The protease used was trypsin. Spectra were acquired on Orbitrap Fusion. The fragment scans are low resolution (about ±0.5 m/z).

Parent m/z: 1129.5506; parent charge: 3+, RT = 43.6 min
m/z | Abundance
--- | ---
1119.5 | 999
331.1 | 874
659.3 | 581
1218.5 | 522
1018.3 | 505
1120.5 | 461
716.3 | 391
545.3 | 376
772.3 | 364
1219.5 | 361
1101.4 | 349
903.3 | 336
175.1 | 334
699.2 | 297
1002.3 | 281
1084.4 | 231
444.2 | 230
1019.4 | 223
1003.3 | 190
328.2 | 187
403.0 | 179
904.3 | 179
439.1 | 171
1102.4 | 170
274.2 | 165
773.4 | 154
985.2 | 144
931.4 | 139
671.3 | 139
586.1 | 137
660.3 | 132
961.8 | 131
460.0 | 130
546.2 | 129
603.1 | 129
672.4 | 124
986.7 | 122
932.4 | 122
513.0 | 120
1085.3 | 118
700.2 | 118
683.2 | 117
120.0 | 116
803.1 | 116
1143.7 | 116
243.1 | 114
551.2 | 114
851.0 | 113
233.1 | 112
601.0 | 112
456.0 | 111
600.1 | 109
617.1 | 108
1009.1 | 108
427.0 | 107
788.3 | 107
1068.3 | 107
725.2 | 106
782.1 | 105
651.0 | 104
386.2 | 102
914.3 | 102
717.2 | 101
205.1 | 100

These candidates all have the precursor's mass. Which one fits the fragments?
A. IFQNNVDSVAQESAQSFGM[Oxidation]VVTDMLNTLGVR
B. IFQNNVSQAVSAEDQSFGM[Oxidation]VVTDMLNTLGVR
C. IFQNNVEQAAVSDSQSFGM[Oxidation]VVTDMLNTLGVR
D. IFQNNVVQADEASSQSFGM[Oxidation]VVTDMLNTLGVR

B, sequence IFQNNVSQAVSAEDQSFGM[Oxidation]VVTDMLNTLGVR. Matches among the b and y ions: 13 for A, 18 for B, 13 for C and 13 for D.

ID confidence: 99%
Assigned peaks:
1119.5,y10
331.1,y3
659.3,y6
1218.5,y11
1018.3,y9
1120.5,y10 13C
716.3,b6
545.3,y5
772.3,y7
1219.5,y11 13C
1101.4,b10
903.3,y8
175.1,y1
1002.3,b9
1084.4,b10-NH3
444.2,y4
1019.4,y9 13C
1003.3,b9 13C
904.3,y8 13C
274.2,y2
773.4,y7 13C
931.4,b8
660.3,y6 13C
961.8,b18(2+)
546.2,y5 13C
1085.3,b10-NH3 13C
120.0,imm. F
1143.7,y21(2+)
243.1,b2-H2O
851.0,b16-H2O(2+)
233.1,a2
617.1,b5
914.3,b8-NH3
717.2,b6 13C